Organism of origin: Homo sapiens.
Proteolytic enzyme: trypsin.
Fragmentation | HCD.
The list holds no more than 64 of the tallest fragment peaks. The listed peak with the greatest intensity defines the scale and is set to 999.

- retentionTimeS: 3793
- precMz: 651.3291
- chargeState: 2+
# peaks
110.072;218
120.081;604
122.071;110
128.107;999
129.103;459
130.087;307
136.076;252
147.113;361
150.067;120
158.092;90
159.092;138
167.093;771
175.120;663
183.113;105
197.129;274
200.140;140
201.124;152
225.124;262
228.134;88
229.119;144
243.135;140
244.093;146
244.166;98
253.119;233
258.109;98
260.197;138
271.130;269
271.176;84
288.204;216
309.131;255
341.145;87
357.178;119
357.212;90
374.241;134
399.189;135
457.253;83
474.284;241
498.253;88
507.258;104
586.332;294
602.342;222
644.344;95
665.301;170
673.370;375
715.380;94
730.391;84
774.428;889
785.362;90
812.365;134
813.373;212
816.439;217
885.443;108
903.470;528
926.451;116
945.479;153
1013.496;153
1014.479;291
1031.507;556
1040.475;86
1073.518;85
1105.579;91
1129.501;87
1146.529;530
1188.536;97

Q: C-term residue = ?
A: Arginine (R)

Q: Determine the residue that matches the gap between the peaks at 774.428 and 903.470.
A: That is a gap of 129.042, so it matches glutamate (E) (residue mass 129.043).

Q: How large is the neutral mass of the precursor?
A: Take the m/z, subtract 1.00728, multiply what remains by 2, and you get 1300.644 Da.

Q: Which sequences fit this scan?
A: (+42.01)-LDQETAQWLR
Assignment confidence: near certain, 99%
Could also be: none close

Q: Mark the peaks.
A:
a1: 128.107
y1-NH3: 158.092
W immonium: 159.092
y1: 175.120
a2: 243.135
internal-DQ: 244.093
b2-H2O: 253.119
internal-QE: 258.109
b2: 271.130
y2-NH3: 271.176
y2: 288.204
b3: 399.189
y3-NH3: 457.253
y3: 474.284
y4: 602.342
y6: 774.428
y7: 903.470

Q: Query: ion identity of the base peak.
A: m/z 128.107 = a1; the first residue (L), charge 1+, minus CO.

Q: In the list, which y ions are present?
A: y1, y2, y3, y4, y6 and y7.

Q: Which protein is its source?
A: Phosphopentomutase (PGM2, Q96G03), residues 15 to 24.

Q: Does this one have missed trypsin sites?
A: No site was missed.